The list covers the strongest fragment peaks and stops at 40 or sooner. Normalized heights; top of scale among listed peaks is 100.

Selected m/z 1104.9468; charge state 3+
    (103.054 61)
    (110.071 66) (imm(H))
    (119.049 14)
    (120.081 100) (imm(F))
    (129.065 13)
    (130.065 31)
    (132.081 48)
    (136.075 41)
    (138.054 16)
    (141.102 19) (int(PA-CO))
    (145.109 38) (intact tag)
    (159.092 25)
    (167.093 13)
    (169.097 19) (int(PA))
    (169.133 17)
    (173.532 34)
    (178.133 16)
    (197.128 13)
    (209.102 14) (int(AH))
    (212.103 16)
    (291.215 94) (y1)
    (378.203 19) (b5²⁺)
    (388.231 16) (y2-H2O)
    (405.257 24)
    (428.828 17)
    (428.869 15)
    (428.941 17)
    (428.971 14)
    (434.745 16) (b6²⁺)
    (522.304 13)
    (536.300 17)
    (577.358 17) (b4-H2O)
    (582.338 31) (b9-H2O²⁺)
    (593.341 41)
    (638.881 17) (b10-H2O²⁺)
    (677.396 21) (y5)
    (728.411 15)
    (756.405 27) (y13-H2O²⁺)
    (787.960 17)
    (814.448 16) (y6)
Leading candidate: [iTRAQ4plex]-LLSHC[Carbamidomethyl]LLVTLAAHLPAEFTPAVHASLDK[iTRAQ4plex]
How sure: tentative, 60%
Alternative assignments: none found

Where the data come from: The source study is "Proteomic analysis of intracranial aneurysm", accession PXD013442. The material is from Homo sapiens. Protein cleavage by trypsin. Fragmentation: HCD; instrument: LTQ Orbitrap.